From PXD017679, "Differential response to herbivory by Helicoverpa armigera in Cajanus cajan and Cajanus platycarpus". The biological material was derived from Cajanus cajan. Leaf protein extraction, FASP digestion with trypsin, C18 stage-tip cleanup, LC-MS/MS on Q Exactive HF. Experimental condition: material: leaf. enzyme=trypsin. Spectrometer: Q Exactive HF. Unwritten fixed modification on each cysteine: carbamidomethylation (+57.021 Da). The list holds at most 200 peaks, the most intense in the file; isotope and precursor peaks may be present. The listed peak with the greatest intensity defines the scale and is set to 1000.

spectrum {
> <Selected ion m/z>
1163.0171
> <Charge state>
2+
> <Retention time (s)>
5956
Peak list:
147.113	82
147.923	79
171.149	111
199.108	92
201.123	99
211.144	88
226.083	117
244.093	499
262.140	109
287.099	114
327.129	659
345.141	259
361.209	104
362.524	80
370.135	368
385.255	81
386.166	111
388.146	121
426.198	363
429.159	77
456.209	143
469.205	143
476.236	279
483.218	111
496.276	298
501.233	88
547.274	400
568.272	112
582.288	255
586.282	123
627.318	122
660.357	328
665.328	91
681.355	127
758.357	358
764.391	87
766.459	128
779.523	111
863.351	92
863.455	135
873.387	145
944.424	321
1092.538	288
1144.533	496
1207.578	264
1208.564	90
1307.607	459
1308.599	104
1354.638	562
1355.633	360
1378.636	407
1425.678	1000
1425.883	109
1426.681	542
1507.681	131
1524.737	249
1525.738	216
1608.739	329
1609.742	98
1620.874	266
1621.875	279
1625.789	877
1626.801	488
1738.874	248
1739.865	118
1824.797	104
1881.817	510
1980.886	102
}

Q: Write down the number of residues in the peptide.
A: It contains 21 residues.

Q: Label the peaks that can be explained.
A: 147.113: y1 +K, 496.276: y4 +SYV, 627.318: y5 +M, 758.357: y6 +M, 873.387: y7 +D, 944.424: y8 +A, 1144.533: y10 +SI, 1307.607: y11 +Y, 1378.636: y12 +A, 1507.681: y13 +E, 1608.739: y14 +T, 1824.797: y16 +SE, 1881.817: y17 +G, 1980.886: y18 +V, 244.093: b2 +NE, 345.141: b3 +T, 501.233: b5 +VG, 226.083: b2-H2O, 327.129: b3-H2O, 426.198: b4-H2O, 483.218: b5-H2O, 201.123: internal-TV, 1308.599: y11 iso1, 1609.742: y14 iso1

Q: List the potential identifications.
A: NETVGSETEAYSIADMMSYVK
Assignment confidence: almost certain, 99%
Alternative assignments: n/a

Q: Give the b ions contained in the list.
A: b2, b3 and b5.